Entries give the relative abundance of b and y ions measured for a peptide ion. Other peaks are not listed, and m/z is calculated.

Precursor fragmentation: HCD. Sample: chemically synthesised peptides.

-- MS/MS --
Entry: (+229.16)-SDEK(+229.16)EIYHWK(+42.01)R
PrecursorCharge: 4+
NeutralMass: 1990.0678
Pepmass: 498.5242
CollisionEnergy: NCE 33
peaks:
175.119  0.100 = y1
266.156  0.010 = y3^2
334.685  0.350 = y4^2
345.224  0.140 = y2
416.217  0.090 = y5^2
432.229  0.110 = b2
459.768  0.280 = b4^2
472.759  0.050 = y6^2
477.608  0.020 = y8^3
487.598  0.080 = b8^3
520.623  0.050 = y9^3
524.290  1.000 = b5^2
531.304  0.640 = y3
549.624  0.020 = b9^3
561.272  0.030 = b3
580.832  0.600 = b6^2
606.326  0.030 = b10^3
662.363  0.480 = b7^2
668.363  0.270 = y4
730.893  0.040 = b8^2
831.426  0.090 = y5
944.510  0.010 = y6

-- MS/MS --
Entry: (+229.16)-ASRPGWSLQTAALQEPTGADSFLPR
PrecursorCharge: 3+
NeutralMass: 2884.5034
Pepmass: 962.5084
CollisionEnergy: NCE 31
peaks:
175.119  0.060 = y1
272.172  0.100 = y2
272.674  0.010 = b3^2
301.207  0.020 = b1
385.256  0.030 = y3
486.267  0.020 = b7^2
530.775  0.190 = y10^2
532.324  0.020 = y4
542.809  0.020 = b8^2
544.340  0.030 = b3
595.296  0.020 = y11^2
606.838  0.120 = b9^2
619.356  0.310 = y5
657.362  0.150 = b10^2
692.880  0.340 = b11^2
715.867  0.010 = y13^2
728.399  0.680 = b12^2
734.383  0.080 = y6
784.941  0.510 = b13^2
805.420  0.030 = y7
837.428  0.010 = y16^2
848.970  0.530 = b14^2
862.442  0.130 = y8
884.494  0.020 = b6
913.492  0.990 = b15^2
971.526  0.010 = b7
1012.542  0.040 = b17^2
1041.052  0.020 = b18^2
1060.542  1.000 = y10
1076.571  0.030 = b19^2
1084.610  0.030 = b8
1134.084  0.170 = b20^2
1171.592  0.050 = y22^2
1177.601  0.020 = b21^2
1189.585  0.320 = y11
1212.669  0.040 = b9
1251.135  0.040 = b22^2
1293.159  0.020 = y24^2
1307.677  0.040 = b23^2
1313.716  0.030 = b10
1317.643  0.190 = y12
1356.203  0.020 = b24^2
1384.753  0.060 = b11
1430.727  0.110 = y13
1455.791  0.070 = b12
1501.765  0.060 = y14
1568.875  0.060 = b13
1572.802  0.030 = y15
1673.849  0.020 = y16
1696.933  0.020 = b14
1825.976  0.040 = b15

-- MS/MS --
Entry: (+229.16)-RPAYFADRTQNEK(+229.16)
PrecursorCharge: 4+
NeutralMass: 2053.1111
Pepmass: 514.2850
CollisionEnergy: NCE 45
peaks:
193.639  0.150 = b1^2
277.684  0.080 = b3^2
359.216  0.150 = b4^2
376.276  0.800 = y1
386.271  0.210 = b1
402.891  0.050 = b8^3
432.750  0.210 = b5^2
468.269  0.170 = b6^2
502.788  0.200 = y6^2
505.318  0.280 = y2
525.782  1.000 = b7^2
560.301  0.120 = y7^2
595.820  0.610 = y8^2
619.361  0.240 = y3
654.357  0.100 = b9^2
669.354  0.230 = y9^2
717.424  0.100 = b4
747.420  0.120 = y4
750.886  0.080 = y10^2
775.407  0.060 = b11^2
786.404  0.060 = y11^2
834.931  0.090 = y12^2
848.468  0.240 = y5
864.493  0.050 = b5
935.530  0.050 = b6
1050.557  0.130 = b7

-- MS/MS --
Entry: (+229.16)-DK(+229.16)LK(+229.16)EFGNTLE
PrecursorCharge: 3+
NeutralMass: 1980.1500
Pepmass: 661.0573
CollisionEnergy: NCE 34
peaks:
148.060  0.617 = y1
261.145  0.471 = y2
345.197  0.500 = b1
351.731  0.147 = b2^2
408.273  0.088 = b3^2
586.902  0.176 = b4^2
651.423  0.353 = b5^2
702.455  0.059 = b2
724.958  0.206 = b6^2
753.468  0.206 = b7^2
810.490  1.000 = b8^2
815.539  0.029 = b3
818.987  0.118 = y10^2
861.014  0.412 = b9^2
917.556  0.088 = b10^2